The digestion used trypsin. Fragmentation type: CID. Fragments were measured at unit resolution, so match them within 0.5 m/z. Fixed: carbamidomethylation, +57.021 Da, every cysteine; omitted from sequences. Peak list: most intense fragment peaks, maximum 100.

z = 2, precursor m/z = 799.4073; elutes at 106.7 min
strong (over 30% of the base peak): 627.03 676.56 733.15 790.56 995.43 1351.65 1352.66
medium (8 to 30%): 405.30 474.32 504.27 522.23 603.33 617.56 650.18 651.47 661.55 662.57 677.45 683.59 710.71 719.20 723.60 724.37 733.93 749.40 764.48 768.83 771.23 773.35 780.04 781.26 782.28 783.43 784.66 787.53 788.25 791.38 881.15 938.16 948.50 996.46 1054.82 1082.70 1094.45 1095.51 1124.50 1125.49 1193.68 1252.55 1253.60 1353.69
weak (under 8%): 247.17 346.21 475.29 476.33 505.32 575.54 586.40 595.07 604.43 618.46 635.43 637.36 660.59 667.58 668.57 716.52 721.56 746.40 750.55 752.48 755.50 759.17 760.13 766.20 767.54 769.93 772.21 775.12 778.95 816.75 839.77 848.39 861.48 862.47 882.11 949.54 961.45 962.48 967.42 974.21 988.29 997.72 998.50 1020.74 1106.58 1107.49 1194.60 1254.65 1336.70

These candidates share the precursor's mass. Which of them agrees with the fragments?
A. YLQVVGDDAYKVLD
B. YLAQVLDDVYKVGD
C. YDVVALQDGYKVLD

Answer: A
b and y ions matched in the spectrum: 21 for A, 4 for B and 14 for C.

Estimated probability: 99%
Peaks accounted for:
247.17	y(2)
346.21	y(3)
474.32	y(4)
637.36	y(5)
995.43	y(9)
1094.45	y(10)
1193.68	y(11)
661.55	y(12)++
405.30	b(3)
504.27	b(4)
603.33	b(5)
961.45	b(9)
1124.50	b(10)
1252.55	b(11)
627.03	b(11)++
1351.65	b(12)
676.56	b(12)++
733.15	b(13)++
586.40	b(5)-NH3
1106.58	b(10)-H2O
476.33	a(4)
790.56	precursor-H2O++
505.32	b(4) 13C
604.43	b(5) 13C
996.46	y(9) 13C
1095.51	y(10) 13C
1125.49	b(10) 13C
1194.60	y(11) 13C
1253.60	b(11) 13C
1352.66	b(12) 13C